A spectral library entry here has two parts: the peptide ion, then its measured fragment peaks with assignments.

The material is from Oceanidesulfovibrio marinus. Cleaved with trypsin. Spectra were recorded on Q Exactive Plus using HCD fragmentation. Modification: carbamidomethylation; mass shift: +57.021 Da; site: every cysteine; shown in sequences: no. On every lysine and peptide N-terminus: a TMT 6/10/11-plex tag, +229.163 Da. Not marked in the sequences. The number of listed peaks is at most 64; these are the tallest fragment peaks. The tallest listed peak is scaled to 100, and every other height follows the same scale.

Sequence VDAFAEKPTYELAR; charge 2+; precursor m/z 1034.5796
114.95	51	?
114.96	30	?
115.01	46	?
115.01	27	?
155.13	11	?
159.13	9	?
173.15	6	?
175.12	60	y1
176.16	6	?
230.17	57	intact tag
246.16	7	y2
248.18	10	?
258.64	15	?
258.65	12	?
258.76	14	?
258.78	11	?
301.24	21	a1
329.24	40	b1
359.24	33	y3
376.27	8	?
416.23	6	?
444.26	100	b2
487.30	5	a3
515.30	29	b3
603.85	20	y8²⁺
634.38	8	a4
662.37	34	b4
685.41	6	internal EKPT
699.42	5	?
703.90	7	y10²⁺
733.41	18	b5
768.45	7	?
777.43	6	y11²⁺
790.94	5	b10²⁺
812.45	5	?
812.95	94	y12²⁺
849.45	45	y7
855.46	11	b11²⁺
862.45	37	b6
870.46	13	y13²⁺
912.00	9	b12²⁺
947.01	5	?
947.52	16	b13²⁺
955.52	8	?
956.02	18	?
980.51	16	?
1004.56	23	?
1012.56	21	?
1025.58	37	parent-H2O²⁺
1026.07	89	parent-NH3²⁺
1036.36	5	?
1192.57	5	?
1206.70	34	y8
1219.71	25	b7
1335.75	13	y9
1406.78	16	y10
1553.86	15	y11
1624.89	30	y12
1709.91	9	b11
1739.92	19	y13
1838.98	7	?
1894.02	7	b13
1910.03	20	?
1914.03	30	?
Est. probability: 0.99

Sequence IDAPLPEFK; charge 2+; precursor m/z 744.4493
110.07	6	?
112.11	4	?
120.08	6	immonium F
133.06	5	?
136.08	10	?
173.15	5	?
175.12	13	?
176.16	5	?
186.11	4	?
187.07	4	internal DA
197.13	6	?
220.47	6	?
225.20	7	?
230.17	67	intact tag
244.09	6	?
248.18	8	?
301.11	4	?
315.26	19	a1
343.25	34	b1
375.22	4	y4²⁺
376.27	36	y1
433.30	4	?
455.21	13	?
458.28	100	b2
473.33	5	?
501.32	7	a3
516.33	5	?
523.34	24	y2
529.32	43	b3
568.30	5	?
580.33	6	?
615.41	5	?
626.37	8	b4
628.38	4	?
650.36	5	?
666.34	6	?
673.40	4	?
679.40	5	?
682.36	6	?
697.34	9	?
701.44	5	?
711.47	8	?
711.92	10	?
714.37	4	?
716.46	4	?
730.40	4	?
735.38	4	?
735.45	6	?
735.88	6	?
739.46	28	b5
749.44	57	y4
757.43	12	?
862.53	4	y5
870.52	17	?
879.49	8	?
959.58	37	y6
965.55	8	b7
983.60	5	?
1030.61	30	y7
1145.64	14	y8
1258.73	4	?
1329.77	10	?
1330.76	15	?
1332.77	13	?
Est. probability: 0.99

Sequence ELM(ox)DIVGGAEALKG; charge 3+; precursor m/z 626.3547
101.07	12	?
102.06	15	immonium E
110.07	21	?
120.08	28	?
136.08	23	?
141.07	8	?
155.08	14	?
159.09	48	?
175.12	17	?
186.09	22	internal GGA
201.09	28	?
201.12	14	?
207.12	10	?
213.09	11	?
214.12	15	internal VGG
220.11	9	?
220.12	10	?
230.17	69	intact tag
235.12	20	?
239.09	9	?
248.18	10	?
258.11	9	internal GAE
310.17	16	?
315.13	18	internal GGAE
359.21	10	b1
367.68	32	?
376.27	37	?
386.26	13	?
400.27	11	?
410.23	53	?
424.23	32	?
433.30	93	y2
471.35	9	?
472.30	12	b2
473.76	20	?
499.34	43	?
502.27	28	?
510.27	12	?
530.78	26	?
542.39	16	internal ALK
546.38	73	y3
562.34	33	?
598.37	14	?
612.43	29	?
617.42	54	y4
619.33	15	b3
659.37	8	?
670.36	15	b4-CH4SO
671.43	12	internal EALK
734.36	100	b4
746.46	30	y5
747.35	9	?
763.41	11	?
847.44	60	b5
856.51	10	y7-H2O
874.52	8	y7
910.47	9	?
931.54	29	y8
946.51	32	b6
1003.53	13	b7
1027.51	14	?
1028.51	21	?
1060.56	12	b8
1122.56	14	?
Est. probability: 0.99